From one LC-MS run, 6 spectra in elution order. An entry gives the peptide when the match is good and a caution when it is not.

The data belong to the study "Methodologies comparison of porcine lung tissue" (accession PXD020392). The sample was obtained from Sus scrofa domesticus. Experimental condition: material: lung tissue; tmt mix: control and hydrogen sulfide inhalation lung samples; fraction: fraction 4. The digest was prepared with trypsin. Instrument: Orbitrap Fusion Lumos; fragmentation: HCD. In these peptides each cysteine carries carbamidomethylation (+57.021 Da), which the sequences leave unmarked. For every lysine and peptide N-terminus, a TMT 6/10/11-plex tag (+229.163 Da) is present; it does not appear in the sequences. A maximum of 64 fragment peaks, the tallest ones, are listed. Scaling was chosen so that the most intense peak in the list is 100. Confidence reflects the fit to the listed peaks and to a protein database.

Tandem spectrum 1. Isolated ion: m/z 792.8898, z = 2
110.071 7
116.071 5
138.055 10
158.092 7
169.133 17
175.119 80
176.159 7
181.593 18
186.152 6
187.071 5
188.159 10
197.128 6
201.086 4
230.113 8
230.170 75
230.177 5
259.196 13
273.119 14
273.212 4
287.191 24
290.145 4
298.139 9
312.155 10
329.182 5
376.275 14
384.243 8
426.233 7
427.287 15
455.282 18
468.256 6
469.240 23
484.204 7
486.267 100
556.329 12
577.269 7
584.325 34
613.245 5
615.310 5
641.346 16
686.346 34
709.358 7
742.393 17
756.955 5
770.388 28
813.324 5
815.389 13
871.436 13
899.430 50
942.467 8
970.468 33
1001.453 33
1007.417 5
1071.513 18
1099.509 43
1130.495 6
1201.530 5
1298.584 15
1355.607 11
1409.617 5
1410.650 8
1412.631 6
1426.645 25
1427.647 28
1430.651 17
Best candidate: GPAEGEEAEPVDR, probability 99%
Chemical formula: C63[13C]4H106N17[15N]O26
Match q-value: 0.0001
Annotation: y1-NH3 = 158.092, internal-PV-CO = 169.133, y1 = 175.119, internal-EG = 187.071, internal-PV = 197.128, internal-AE = 201.086, cleaved tag = 230.170, a1 = 259.196, y2-NH3 = 273.119, b1 = 287.191, y2 = 290.145, internal-PAE = 298.139, internal-PVD = 312.155, b2 = 384.243, a3 = 427.287, b3 = 455.282, y4-H2O = 468.256, y4-NH3 = 469.240, internal-PAEGE = 484.204, y4 = 486.267, a4 = 556.329, b4 = 584.325, internal-PAEGEE = 613.245, y5 = 615.310, b5 = 641.346, y6 = 686.346, a6 = 742.393, b6 = 770.388, y7 = 815.389, a7 = 871.436, b7 = 899.430, a8 = 942.467, b8 = 970.468, y9 = 1001.453, a9 = 1071.513, b9 = 1099.509, y10 = 1130.495, y11 = 1201.530, y12 = 1298.584, b12 = 1410.650

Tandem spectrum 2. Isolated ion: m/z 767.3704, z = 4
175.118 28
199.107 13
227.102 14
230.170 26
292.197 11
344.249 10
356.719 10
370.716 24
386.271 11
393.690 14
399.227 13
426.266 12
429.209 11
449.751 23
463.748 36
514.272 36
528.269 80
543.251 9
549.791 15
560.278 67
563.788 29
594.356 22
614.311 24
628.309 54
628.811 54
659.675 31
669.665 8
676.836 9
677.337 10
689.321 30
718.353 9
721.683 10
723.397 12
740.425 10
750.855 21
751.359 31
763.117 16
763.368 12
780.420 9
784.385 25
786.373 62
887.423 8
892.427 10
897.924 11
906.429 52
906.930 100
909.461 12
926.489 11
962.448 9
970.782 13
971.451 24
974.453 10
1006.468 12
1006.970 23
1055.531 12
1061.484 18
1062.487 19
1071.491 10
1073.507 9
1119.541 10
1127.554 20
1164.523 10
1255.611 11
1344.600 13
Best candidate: RGPAEGEEAEPVDRGPESSTPEGGPSSR, probability 99%
Chemical formula: C122[13C]4H201N38[15N]O50
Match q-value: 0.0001
Annotation: y1 = 175.118, internal-TP = 199.107, internal-EP = 227.102, cleaved tag = 230.170, b5++ = 370.716, b1 = 386.271, y8++ = 393.690, b6++ = 399.227, b2-NH3 = 426.266, y4-NH3 = 429.209, b7++ = 463.748, b8++ = 528.269, y6-NH3 = 543.251, y6 = 560.278, b9++ = 563.788, b4-NH3 = 594.356, b10++ = 628.309, b10++ 13C = 628.811, b11++ = 676.836, b11++ 13C = 677.337, y7 = 689.321, b5-NH3 = 723.397, b5 = 740.425, y15++ = 750.855, y15++ 13C = 751.359, p-NH3++++ = 763.117, p-NH3++++ 13C = 763.368, b6-NH3 = 780.420, y8 = 786.373, y9 = 887.423, y18-NH3++ = 897.924, y18++ = 906.429, y18++ 13C = 906.930, b7-NH3 = 909.461, b7 = 926.489, y10 = 974.453, y20++ = 1006.468, y20++ 13C = 1006.970, b8 = 1055.531, y11 = 1061.484, y11 13C = 1062.487, b10 = 1255.611, y14 = 1344.600

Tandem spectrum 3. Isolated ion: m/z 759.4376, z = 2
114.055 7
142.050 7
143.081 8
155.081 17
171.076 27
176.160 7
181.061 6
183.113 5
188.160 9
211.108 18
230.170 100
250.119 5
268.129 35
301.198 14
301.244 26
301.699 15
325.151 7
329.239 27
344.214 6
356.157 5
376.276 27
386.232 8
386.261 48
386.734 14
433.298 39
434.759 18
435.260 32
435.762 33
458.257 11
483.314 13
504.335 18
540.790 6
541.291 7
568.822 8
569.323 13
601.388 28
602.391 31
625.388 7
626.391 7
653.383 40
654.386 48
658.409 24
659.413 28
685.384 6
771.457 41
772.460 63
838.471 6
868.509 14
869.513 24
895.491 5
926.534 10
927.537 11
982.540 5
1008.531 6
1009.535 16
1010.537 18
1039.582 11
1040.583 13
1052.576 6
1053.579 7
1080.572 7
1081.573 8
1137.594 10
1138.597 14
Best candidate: NNLNTQLDK, probability 60%; NNLNQDTIK, probability 30%
The fragments do not clearly separate these candidates.
Annotation (first sequence): cleaved tag = 230.170, b1 = 344.214, y1 = 376.276, b2 = 458.257, b4 = 685.384, b7-NH3 = 1010.537

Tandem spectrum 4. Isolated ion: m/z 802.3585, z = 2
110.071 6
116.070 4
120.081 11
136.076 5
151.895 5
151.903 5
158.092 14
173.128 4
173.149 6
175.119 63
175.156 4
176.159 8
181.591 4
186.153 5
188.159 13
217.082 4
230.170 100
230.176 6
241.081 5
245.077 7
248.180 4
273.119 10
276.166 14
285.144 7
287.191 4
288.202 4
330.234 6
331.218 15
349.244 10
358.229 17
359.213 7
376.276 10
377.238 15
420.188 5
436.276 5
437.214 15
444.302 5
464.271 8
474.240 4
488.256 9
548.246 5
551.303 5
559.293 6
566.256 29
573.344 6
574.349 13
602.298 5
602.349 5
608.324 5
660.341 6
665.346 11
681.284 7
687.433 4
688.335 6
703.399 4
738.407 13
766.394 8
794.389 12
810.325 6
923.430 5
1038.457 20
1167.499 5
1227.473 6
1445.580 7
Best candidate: FSSGGEEDEFDR, probability 99%
Chemical formula: C65[13C]4H99N16[15N]O27
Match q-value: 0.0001
Annotation: immonium F = 120.081, y1-NH3 = 158.092, y1 = 175.119, internal-ED-CO = 217.082, cleaved tag = 230.170, internal-ED = 245.077, y2-NH3 = 273.119, a1 = 349.244, b1 = 377.238, y3-NH3 = 420.188, a2 = 436.276, y3 = 437.214, b2 = 464.271, y4-H2O = 548.246, b3 = 551.303, y4 = 566.256, b4 = 608.324, b5 = 665.346, y5 = 681.284, a6 = 766.394, b6 = 794.389, y6 = 810.325, b7 = 923.430, b8 = 1038.457, b9 = 1167.499, y11 = 1227.473

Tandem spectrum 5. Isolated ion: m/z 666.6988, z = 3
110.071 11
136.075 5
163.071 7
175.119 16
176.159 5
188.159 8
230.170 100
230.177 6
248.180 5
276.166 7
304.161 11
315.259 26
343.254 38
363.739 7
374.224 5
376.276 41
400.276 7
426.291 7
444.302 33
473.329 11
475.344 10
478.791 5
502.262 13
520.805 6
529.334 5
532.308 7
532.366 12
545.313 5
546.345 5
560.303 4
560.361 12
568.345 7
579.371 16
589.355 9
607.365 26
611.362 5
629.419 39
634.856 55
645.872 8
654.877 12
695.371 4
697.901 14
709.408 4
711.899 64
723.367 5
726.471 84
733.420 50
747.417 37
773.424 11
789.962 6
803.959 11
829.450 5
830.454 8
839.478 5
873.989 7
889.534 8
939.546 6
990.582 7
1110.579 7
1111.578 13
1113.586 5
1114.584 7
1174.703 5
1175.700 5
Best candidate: ILESQRPPASNAIASASG, probability 99%
Chemical formula: C82[13C]4H145N24[15N]O29
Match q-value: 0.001
Annotation: y2 = 163.071, cleaved tag = 230.170, a1 = 315.259, b1 = 343.254, b6++ = 478.791, b9++ = 611.362, b10-H2O++ = 645.872, b10++ = 654.877, b11++ = 711.899, b12++ = 747.417, b13++ = 803.959, b14++ = 839.478, b15-H2O++ = 873.989, b6-NH3 = 939.546
Looks chimeric with: ITYPPGVK [z=2] - y1 = 376.276, b2 = 444.302, y2 = 475.344, y3 = 532.366, b3 = 607.365, y4 = 629.419, y5 = 726.471, y6 = 889.534, y7 = 990.582

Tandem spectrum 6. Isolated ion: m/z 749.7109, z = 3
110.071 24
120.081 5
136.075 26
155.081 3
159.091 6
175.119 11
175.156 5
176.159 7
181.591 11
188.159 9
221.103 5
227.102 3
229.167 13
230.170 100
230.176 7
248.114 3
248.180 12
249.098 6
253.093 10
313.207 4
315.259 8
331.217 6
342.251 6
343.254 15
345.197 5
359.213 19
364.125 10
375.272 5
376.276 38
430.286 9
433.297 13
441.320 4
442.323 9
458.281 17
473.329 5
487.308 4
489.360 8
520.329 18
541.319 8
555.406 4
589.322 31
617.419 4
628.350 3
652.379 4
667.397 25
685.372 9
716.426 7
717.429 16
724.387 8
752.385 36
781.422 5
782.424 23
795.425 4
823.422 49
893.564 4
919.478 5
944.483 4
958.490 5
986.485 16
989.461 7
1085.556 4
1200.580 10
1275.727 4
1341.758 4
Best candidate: EVMYAYVDQHDFSGK, probability 99%
Chemical formula: C96[13C]8H153N21[15N]2O30S
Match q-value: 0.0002
Annotation: immonium H = 110.071, immonium F = 120.081, immonium Y = 136.075, cleaved tag = 230.170, internal-HD = 253.093, a1 = 331.217, b1 = 359.213, y1 = 376.276, a2 = 430.286, y2 = 433.297, b2 = 458.281, y3 = 520.329, b3 = 589.322, y4 = 667.397, a4 = 724.387, b4 = 752.385, y5 = 782.424, a5 = 795.425, b5 = 823.422, y6 = 919.478, a6 = 958.490, b6 = 986.485, b7 = 1085.556, b8 = 1200.580